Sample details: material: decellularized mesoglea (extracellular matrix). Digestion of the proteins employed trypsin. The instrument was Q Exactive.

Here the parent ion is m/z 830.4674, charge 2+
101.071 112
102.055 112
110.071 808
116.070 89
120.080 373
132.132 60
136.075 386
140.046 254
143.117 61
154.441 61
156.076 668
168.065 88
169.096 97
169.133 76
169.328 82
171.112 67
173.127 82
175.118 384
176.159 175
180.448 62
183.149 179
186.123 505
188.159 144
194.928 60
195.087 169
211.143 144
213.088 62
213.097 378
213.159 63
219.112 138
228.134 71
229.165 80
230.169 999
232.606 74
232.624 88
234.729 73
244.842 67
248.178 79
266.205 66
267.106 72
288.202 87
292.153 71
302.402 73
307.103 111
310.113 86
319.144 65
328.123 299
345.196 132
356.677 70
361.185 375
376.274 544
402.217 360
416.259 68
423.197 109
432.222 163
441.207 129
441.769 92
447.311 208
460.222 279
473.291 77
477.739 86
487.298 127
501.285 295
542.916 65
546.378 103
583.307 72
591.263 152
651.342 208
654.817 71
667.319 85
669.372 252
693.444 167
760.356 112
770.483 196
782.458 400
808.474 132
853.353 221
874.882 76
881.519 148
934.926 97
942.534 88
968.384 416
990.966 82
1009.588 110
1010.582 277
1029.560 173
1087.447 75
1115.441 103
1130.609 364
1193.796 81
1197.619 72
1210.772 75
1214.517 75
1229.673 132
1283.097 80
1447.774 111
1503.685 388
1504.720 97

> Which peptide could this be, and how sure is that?
[+229.1629]-GDVPAIVQPIIDGH - almost certain

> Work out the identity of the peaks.
101.07 [imm(Q)], 110.07 [imm(H)], 156.08 [y1], 195.09 [y2-H2O], 213.10 [y2], 230.17 [whole tag], 310.11 [y3-H2O], 328.12 [y3], 402.22 [b2], 423.20 [y4-H2O], 441.21 [y4], 473.29 [a3], 501.29 [b3], 651.34 [y6], 669.37 [b5], 782.46 [b6], 881.52 [b7], 1009.59 [b8]